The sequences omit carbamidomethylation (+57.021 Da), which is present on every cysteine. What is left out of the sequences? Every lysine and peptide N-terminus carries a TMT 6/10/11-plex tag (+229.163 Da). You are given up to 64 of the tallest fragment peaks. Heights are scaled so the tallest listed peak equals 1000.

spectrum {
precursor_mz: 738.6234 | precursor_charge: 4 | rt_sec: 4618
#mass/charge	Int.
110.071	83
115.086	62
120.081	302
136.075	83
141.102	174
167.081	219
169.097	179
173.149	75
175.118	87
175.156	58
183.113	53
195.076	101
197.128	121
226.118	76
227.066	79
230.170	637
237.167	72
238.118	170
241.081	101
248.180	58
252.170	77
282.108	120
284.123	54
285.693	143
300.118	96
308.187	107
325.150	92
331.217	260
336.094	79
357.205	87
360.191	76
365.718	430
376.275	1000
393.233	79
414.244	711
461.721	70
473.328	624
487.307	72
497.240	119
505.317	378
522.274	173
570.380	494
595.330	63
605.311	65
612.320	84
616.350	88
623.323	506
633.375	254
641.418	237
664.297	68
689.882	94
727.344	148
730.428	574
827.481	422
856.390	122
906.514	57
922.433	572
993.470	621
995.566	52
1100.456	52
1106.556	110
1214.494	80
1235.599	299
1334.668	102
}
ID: YETPSDAIEVIS(ph)PASSPAPPQEK, 55%; else YETPSDAIEVISPASS(ph)PAPPQEK, 35%; else YETPSDAIEVISPAS(ph)SPAPPQEK, 10%
The doubt is over which residue is modified.
Protein match: Nuclear receptor corepressor 1 (NCOR1, O75376); Location: 1966-1988; Species: Homo sapiens; Measured neutral mass: 2950.464 Da
Interpreted peaks, taking the likeliest candidate: [(136.075, "imm(Y)"), (141.102, "int. PA-CO"), (169.097, "int. PA"), (226.118, "int. PQ"), (230.170, "whole tag"), (282.108, "int. PSD-H2O"), (300.118, "int. PSD"), (308.187, "y3-H2O(2+)"), (336.094, "int. S(ph)PA"), (357.205, "y4-NH3(2+)"), (365.718, "y4(2+)"), (376.275, "y1"), (393.233, "b1"), (414.244, "y5(2+)"), (487.307, "y2-H2O"), (505.317, "y2"), (522.274, "b2"), (595.330, "a3"), (605.311, "b3-H2O"), (612.320, "y10-NH3(2+)"), (616.350, "y3-NH3"), (623.323, "b3"), (633.375, "y3"), (730.428, "y4"), (827.481, "y5"), (922.433, "b6"), (993.470, "b7"), (995.566, "y7"), (1106.556, "b8"), (1235.599, "b9"), (1334.668, "b10")]

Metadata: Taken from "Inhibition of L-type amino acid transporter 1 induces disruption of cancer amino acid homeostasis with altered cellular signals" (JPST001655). Sample origin: Homo sapiens. Conditions of this sample: material: biliary tract cancer cells; strain: KKU-100; time: 15 min; extract: Fe(III)-IMAC phosphopeptide enrichment. The protein sample was treated with trypsin for digestion. MS used: Q Exactive.